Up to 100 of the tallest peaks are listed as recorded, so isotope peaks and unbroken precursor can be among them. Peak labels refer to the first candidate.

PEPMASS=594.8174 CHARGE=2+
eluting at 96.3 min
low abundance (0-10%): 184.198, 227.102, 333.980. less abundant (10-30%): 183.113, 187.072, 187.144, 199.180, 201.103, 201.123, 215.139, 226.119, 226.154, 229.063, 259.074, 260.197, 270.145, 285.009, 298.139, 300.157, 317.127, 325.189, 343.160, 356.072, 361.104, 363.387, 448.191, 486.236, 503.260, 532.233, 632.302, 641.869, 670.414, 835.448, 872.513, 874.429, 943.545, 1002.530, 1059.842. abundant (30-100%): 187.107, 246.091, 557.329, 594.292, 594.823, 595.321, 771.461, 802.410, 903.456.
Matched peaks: y(2) 260.197 | y(5) 557.329 | y(6) 670.414 | y(7) 771.461 | y(8) 872.513 | y(9) 943.545 | b(2) 246.091 | b(3) 317.127 | b(6) 632.302 | b(2)-NH3 229.063 | int PEA 298.139
Interpretation: MNATTLPEALK (prob. 0.99)
Elemental formula: C51H89N13O17S
Monoisotopic mass: 1187.6220 Da
Error: -1.5 ppm
Share of listed intensity explained: 29%
Backbone bonds with an ion: 6 of 10
From protein: Sigma-54-dependent transcriptional regulator (CT0108, Q8KG60)
Protein positions: 22-32
Organism: Chlorobaculum tepidum
Peptide ends: one end was not made by the enzyme

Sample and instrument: Source species: Chlorobaculum tepidum TLS. The sample: material: whole cell lysate; time: 40 hours post incubation. Digestion: trypsin. Peptides were fragmented with HCD.